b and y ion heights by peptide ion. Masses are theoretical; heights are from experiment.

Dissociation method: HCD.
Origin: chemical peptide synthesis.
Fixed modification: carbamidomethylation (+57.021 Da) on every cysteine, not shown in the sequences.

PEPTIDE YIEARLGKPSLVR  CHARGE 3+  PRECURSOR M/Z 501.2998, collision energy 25
175.119 | 5% [y1]; 274.187 | 2% [y2]; 277.155 | 12% [b2]; 286.182 | 20% [y5 2+];
378.740 | 1% [y7 2+]; 387.271 | 1% [y3]; 406.197 | 2% [b3]; 466.272 | 5% [b8 2+];
474.303 | 3% [y4]; 513.333 | 1% [y9 2+]; 514.798 | 2% [b9 2+]; 548.851 | 11% [y10 2+];
571.356 | 20% [y5]; 613.372 | 100% [y11 2+]; 614.856 | 2% [b11 2+]; 664.390 | 1% [b12 2+];
669.914 | 21% [y12 2+]; 699.451 | 1% [y6]; 756.473 | 1% [y7]; 803.441 | 1% [b7];
931.536 | 9% [b8]

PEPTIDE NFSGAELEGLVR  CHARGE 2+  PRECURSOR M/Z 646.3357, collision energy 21
175.119 | 6% [y1]; 262.119 | 63% [b2]; 274.187 | 6% [y2]; 349.151 | 11% [b3];
387.271 | 3% [y3]; 406.172 | 3% [b4]; 443.753 | 1% [y8 2+]; 444.293 | 14% [y4];
477.209 | 7% [b5]; 515.780 | 5% [y10 2+]; 573.336 | 12% [y5]; 589.314 | 15% [y11 2+];
606.252 | 8% [b6]; 686.420 | 19% [y6]; 719.336 | 4% [b7]; 815.462 | 23% [y7];
848.378 | 4% [b8]; 886.499 | 10% [y8]; 943.521 | 39% [y9]; 1018.484 | 3% [b10];
1030.553 | 100% [y10]; 1117.552 | 2% [b11]

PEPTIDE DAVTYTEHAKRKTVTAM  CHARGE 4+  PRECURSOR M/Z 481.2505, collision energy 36
150.058 | 100% [y1]; 187.071 | 94% [b2]; 221.095 | 21% [y2]; 286.140 | 10% [b3];
322.143 | 4% [y3]; 381.554 | 1% [y10 3+]; 387.187 | 3% [b4]; 421.212 | 1% [y4];
424.568 | 1% [y11 3+]; 458.250 | 3% [y12 3+]; 467.779 | 1% [y8 2+]; 503.297 | 3% [y9 2+];
512.605 | 9% [y13 3+]; 534.286 | 1% [b14 3+]; 546.287 | 15% [y14 3+]; 571.827 | 18% [y10 2+];
579.310 | 3% [y15 3+]; 636.348 | 12% [y11 2+]; 650.354 | 3% [y6]; 686.872 | 62% [y12 2+];
700.868 | 2% [b12 2+]; 751.392 | 1% [b13 2+]; 768.404 | 45% [y13 2+]; 806.455 | 2% [y7];
818.927 | 33% [y14 2+]; 934.550 | 2% [y8]; 1005.587 | 3% [y9]; 1142.646 | 1% [y10]

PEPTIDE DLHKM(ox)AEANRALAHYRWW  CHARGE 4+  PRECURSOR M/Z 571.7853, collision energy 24
205.097 | 19% [y1]; 229.118 | 11% [b2]; 356.676 | 5% [b6 2+]; 366.177 | 32% [b3];
421.197 | 5% [b7 2+]; 424.204 | 32% [y5 2+]; 456.235 | 5% [b12 3+]; 459.722 | 5% [y6 2+];
479.914 | 17% [b13 3+]; 481.918 | 43% [y11 3+]; 494.272 | 11% [b4]; 516.264 | 14% [y7 2+];
524.932 | 4% [y12 3+]; 525.600 | 60% [b14 3+]; 547.278 | 14% [y3]; 548.611 | 6% [y13 3+];
551.783 | 22% [y8 2+]; 579.955 | 5% [b15 3+]; 597.623 | 27% [y14 3+]; 631.988 | 11% [b16 3+];
640.321 | 94% [y15 3+]; 683.848 | 10% [b12 2+]; 686.008 | 100% [y16 3+]; 694.015 | 15% [b17 3+];
710.341 | 48% [y4]; 719.367 | 68% [b13 2+]; 722.373 | 13% [y11 2+]; 786.895 | 9% [y12 2+];
787.896 | 7% [b14 2+]; 822.413 | 6% [y13 2+]; 841.387 | 7% [b7]; 847.400 | 6% [y5]

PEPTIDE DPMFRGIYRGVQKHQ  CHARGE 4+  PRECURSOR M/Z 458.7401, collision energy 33
147.076 | 75% [y1]; 213.087 | 16% [b2]; 284.135 | 24% [y2]; 412.230 | 3% [y3];
447.921 | 8% [y11 3+]; 496.944 | 49% [y12 3+]; 508.275 | 18% [y8 2+]; 540.289 | 4% [y4];
540.624 | 100% [y13 3+]; 564.817 | 6% [y9 2+]; 572.975 | 33% [y14 3+]; 593.328 | 4% [y10 2+];
696.379 | 4% [y6]

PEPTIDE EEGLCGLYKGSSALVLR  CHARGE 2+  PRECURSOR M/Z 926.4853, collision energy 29
175.119 | 21% [y1]; 259.092 | 5% [b2]; 288.203 | 10% [y2]; 316.114 | 19% [b3];
387.271 | 8% [y3]; 429.198 | 10% [b4]; 465.790 | 2% [y9 2+]; 500.355 | 4% [y4];
571.393 | 4% [y5]; 589.229 | 5% [b5]; 603.864 | 1% [y11 2+]; 632.375 | 13% [y12 2+];
646.250 | 5% [b6]; 658.425 | 8% [y6]; 712.390 | 41% [y13 2+]; 745.457 | 13% [y7];
759.334 | 10% [b7]; 768.932 | 12% [y14 2+]; 797.443 | 53% [y15 2+]; 802.478 | 100% [y8];
861.964 | 15% [y16 2+]; 922.398 | 8% [b8]; 930.573 | 69% [y9]; 1050.492 | 2% [b9];
1093.636 | 81% [y10]; 1107.514 | 3% [b10]; 1206.720 | 14% [y11]; 1263.742 | 46% [y12];
1352.615 | 3% [b13]; 1423.773 | 31% [y13]; 1536.857 | 2% [y14]; 1593.878 | 2% [y15];
1677.852 | 3% [b16]

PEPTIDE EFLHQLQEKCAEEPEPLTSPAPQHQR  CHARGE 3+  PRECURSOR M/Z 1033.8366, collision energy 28
277.118 | 10% [b2]; 303.178 | 9% [y2]; 440.236 | 11% [y3]; 460.738 | 13% [y8 2+];
527.261 | 12% [b4]; 616.331 | 81% [y11 2+]; 655.320 | 26% [b5]; 665.348 | 38% [y5];
729.378 | 18% [y13 2+]; 757.359 | 9% [b12 2+]; 768.404 | 17% [b6]; 821.880 | 17% [b13 2+];
833.438 | 95% [y7]; 896.462 | 25% [b7]; 920.470 | 62% [y8]; 934.928 | 18% [b15 2+];
1021.517 | 61% [y9]; 1025.505 | 31% [b8]; 1134.601 | 12% [y10]; 1231.654 | 100% [y11];
1457.750 | 55% [y13]; 1642.753 | 17% [b13]

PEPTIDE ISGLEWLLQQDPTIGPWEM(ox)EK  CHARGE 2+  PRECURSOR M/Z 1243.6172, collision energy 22
423.191 | 11% [y3]; 686.351 | 13% [b6]; 799.435 | 32% [b7]; 835.365 | 11% [y6];
892.387 | 100% [y7]; 912.519 | 18% [b8]; 993.985 | 7% [y16 2+]; 1005.471 | 7% [y8];
1040.578 | 15% [b9]; 1168.636 | 20% [b10]; 1203.571 | 48% [y10]; 1283.663 | 39% [b11];
1318.598 | 23% [y11]; 1446.657 | 14% [y12]; 1574.716 | 17% [y13]; 1594.848 | 24% [b14];
1800.884 | 7% [y15]

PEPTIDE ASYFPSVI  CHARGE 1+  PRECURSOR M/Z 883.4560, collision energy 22
231.170 | 2% [y2]; 318.202 | 1% [y3]; 322.140 | 10% [b3]; 415.255 | 100% [y4];
469.208 | 12% [b4]; 562.324 | 14% [y5]; 566.261 | 5% [b5]; 653.293 | 4% [b6];
725.387 | 3% [y6]; 752.361 | 25% [b7]

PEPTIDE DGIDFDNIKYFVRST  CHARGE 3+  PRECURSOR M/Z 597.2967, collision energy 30
120.066 | 1% [y1]; 173.056 | 7% [b2]; 207.098 | 1% [y2]; 286.140 | 7% [b3];
305.171 | 1% [y5 2+]; 363.199 | 5% [y3]; 386.703 | 1% [y6 2+]; 401.167 | 3% [b4];
450.751 | 3% [y7 2+]; 462.267 | 5% [y4]; 507.293 | 1% [y8 2+]; 548.235 | 1% [b5];
564.314 | 7% [y9 2+]; 609.336 | 12% [y5]; 621.828 | 12% [y10 2+]; 663.262 | 1% [b6];
695.362 | 28% [y11 2+]; 752.875 | 100% [y12 2+]; 772.399 | 22% [y6]; 777.305 | 1% [b7];
809.417 | 7% [y13 2+]; 837.928 | 1% [y14 2+]; 890.389 | 1% [b8]; 900.494 | 14% [y7];
1013.578 | 2% [y8]; 1127.621 | 1% [y9]; 1242.648 | 1% [y10]

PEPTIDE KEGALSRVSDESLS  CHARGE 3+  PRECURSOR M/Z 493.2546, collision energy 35
106.050 | 96% [y1]; 219.134 | 12% [y2]; 258.145 | 10% [b2]; 315.166 | 7% [b3];
464.764 | 8% [b9 2+]; 499.287 | 4% [b5]; 522.278 | 74% [b10 2+]; 586.799 | 64% [b11 2+];
630.315 | 100% [b12 2+]; 686.857 | 14% [b13 2+]; 1043.548 | 4% [b10]; 1259.623 | 8% [b12]